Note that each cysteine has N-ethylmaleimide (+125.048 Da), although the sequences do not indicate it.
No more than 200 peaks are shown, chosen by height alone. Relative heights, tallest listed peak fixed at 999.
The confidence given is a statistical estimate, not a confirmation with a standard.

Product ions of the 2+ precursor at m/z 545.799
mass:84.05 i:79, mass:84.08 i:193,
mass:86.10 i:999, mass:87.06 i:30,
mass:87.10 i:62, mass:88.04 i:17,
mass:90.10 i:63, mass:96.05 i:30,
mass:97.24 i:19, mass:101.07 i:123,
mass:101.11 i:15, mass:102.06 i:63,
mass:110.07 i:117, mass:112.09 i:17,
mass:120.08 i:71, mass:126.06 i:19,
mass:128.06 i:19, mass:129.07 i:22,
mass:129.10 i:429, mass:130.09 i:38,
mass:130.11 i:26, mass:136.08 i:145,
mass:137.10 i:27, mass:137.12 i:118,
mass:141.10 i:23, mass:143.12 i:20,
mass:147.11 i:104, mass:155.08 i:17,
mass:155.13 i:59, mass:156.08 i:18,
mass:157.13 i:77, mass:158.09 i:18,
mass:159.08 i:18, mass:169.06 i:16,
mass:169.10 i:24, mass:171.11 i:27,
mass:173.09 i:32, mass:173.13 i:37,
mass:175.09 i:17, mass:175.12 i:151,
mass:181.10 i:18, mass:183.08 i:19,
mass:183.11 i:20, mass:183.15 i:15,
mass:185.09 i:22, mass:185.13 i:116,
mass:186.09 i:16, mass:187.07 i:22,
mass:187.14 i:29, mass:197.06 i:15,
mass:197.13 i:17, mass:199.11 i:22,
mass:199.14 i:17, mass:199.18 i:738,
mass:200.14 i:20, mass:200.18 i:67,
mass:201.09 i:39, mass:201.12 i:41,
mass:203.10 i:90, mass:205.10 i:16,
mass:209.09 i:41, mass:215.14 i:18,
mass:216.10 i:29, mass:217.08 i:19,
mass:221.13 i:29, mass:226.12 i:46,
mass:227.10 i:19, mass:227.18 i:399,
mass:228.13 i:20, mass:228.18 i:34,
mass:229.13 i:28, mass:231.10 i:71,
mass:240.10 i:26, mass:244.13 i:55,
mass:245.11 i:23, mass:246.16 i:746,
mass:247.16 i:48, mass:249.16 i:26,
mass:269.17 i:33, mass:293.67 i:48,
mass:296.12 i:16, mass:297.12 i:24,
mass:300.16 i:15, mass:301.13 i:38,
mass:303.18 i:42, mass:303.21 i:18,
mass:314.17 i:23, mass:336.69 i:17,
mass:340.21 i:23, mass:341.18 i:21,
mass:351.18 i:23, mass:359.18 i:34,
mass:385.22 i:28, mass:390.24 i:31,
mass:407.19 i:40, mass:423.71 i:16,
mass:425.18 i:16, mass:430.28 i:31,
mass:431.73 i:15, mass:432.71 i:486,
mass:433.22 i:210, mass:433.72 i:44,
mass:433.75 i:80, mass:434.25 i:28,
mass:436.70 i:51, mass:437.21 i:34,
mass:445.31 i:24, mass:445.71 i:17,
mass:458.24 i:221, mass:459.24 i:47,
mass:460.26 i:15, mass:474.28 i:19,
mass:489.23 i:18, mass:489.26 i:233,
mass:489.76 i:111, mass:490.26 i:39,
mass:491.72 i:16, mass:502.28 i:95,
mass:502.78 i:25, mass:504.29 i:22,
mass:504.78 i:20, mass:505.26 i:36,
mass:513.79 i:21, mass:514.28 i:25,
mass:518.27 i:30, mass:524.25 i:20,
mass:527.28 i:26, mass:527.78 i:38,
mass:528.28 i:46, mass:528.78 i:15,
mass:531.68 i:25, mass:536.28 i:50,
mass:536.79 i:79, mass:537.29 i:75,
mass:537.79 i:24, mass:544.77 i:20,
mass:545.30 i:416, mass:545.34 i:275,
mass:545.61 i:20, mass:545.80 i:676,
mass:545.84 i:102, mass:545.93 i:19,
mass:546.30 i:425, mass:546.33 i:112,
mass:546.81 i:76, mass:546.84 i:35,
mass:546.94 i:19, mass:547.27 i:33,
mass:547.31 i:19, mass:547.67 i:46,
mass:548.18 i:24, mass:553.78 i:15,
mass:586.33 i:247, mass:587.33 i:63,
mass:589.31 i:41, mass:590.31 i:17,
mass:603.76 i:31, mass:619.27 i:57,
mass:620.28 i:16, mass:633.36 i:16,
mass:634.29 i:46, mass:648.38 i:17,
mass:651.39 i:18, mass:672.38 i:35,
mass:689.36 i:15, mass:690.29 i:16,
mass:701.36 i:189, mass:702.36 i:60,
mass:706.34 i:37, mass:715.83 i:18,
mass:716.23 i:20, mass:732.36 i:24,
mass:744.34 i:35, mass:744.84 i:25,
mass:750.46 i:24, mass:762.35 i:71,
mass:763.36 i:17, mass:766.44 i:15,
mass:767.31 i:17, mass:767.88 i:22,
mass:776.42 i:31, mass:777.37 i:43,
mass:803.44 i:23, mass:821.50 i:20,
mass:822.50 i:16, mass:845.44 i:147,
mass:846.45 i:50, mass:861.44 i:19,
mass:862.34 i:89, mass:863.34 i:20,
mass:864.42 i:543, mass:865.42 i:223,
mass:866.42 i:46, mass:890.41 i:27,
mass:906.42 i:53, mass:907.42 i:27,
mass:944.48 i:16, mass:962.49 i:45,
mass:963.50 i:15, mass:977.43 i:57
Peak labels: y1 +R = 175.12; y2 +A = 246.16; y4 +PD = 458.24; y5 +K = 586.33; y5²⁺ = 293.67; y6 +D = 701.36; y6²⁺ = 351.18; y7 +Y = 864.42; y7²⁺ = 432.71; y8²⁺ +I = 489.26; b2 +II = 227.18; b3 +Y = 390.24; b4 +D = 505.26; b5 +K = 633.36; b7 +PD = 845.44; y1-NH3 = 158.09; y2-NH3 = 229.13; y7-H2O²⁺ = 423.71; a2 = 199.18; parent-H2O²⁺ = 536.79; parent²⁺ = 545.80; int DA-CO = 159.08; int DA = 187.07; int DK = 244.13; int DKP = 341.18; int YDK = 407.19; imm. K-NH3 = 84.08; imm. L/I = 86.10; imm. D = 88.04; imm. K = 101.11; imm. R-NH3 = 112.09; imm. Y = 136.08; imm. L/I+i = 87.10; a2+i = 200.18; b2+i = 228.18; y2+i = 247.16; y7²⁺+i = 433.22; y7²⁺+2i = 433.72; y4+i = 459.24; y8²⁺+i = 489.76; y8²⁺+2i = 490.26; parent-H2O²⁺+i = 537.29; parent-H2O²⁺+2i = 537.79; parent²⁺+i = 546.30; parent²⁺+2i = 546.81; y5+i = 587.33; y6+i = 702.36; b7+i = 846.45; y7+i = 865.42
Proposed peptide: IIYDKPDAR
Estimated confidence: 99%
Molecular formula: C49H79N13O15; Calculated mass: 1089.5819 Da; Order not fixed by the main ion series: P6-D7

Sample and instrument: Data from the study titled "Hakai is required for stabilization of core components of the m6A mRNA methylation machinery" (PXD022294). The material is from Drosophila melanogaster. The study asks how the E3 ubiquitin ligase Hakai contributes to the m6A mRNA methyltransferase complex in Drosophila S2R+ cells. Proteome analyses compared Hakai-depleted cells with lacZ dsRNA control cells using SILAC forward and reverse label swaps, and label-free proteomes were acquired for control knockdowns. Recorded for this sample: strain: S2R+; material: cells; silac mix: Hakai knockdown (heavy) vs lacZ control knockdown (light), forward. For digestion, trypsin was used. Acquisition details: instrument Q Exactive Plus, fragmentation HCD.